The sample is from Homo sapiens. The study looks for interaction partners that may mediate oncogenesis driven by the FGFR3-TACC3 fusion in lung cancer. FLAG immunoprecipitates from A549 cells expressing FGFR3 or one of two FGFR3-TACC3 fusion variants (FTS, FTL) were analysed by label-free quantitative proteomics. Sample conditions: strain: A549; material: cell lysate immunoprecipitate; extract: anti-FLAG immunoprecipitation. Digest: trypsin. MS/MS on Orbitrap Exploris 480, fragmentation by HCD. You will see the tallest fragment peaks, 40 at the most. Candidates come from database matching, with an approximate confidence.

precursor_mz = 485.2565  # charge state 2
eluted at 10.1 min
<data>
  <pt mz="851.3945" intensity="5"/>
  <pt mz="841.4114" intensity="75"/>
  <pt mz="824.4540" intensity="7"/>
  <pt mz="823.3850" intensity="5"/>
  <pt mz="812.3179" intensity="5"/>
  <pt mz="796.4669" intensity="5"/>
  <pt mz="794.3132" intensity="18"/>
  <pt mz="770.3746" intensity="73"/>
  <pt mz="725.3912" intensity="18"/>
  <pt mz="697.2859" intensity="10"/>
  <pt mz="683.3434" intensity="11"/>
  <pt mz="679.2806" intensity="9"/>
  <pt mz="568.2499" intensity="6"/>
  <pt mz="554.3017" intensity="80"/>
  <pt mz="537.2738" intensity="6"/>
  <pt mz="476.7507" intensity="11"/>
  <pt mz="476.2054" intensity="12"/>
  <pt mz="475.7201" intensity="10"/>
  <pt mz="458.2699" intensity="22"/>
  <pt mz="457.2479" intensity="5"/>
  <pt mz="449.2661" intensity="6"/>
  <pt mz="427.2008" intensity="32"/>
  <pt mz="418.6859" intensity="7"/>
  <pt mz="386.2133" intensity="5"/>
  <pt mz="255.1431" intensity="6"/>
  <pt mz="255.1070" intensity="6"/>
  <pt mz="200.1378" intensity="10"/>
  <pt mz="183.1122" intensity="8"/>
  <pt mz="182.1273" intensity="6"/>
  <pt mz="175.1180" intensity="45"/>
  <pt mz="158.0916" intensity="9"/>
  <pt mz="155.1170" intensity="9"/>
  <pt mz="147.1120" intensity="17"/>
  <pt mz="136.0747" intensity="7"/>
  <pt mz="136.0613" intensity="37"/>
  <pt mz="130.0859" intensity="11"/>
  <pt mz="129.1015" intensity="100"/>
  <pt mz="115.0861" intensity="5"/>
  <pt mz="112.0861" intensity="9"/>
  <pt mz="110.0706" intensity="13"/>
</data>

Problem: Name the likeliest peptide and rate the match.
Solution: KASEPAGGPR (confidence 99%)

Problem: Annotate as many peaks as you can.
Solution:
- immonium R-17, 112.09
- y1-17, 158.09
- y1, 175.12
- b2-18, 182.13
- b2-17, 183.11
- b2, 200.14
- y2-17, 255.14
- y4, 386.21
- y5, 457.25
- y6-17, 537.27
- y6, 554.30
- y7, 683.34
- y8, 770.37
- y9, 841.41

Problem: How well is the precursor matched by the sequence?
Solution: The error is -5.7 ppm relative to the theoretical m/z of 485.2592.

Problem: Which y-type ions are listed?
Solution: y1, y4, y5, y6, y7, y8 and y9.

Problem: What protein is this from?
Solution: Ataxin-2-like protein (ATXN2L, Q8WWM7), residues 166 to 175.

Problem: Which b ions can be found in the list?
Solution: b2.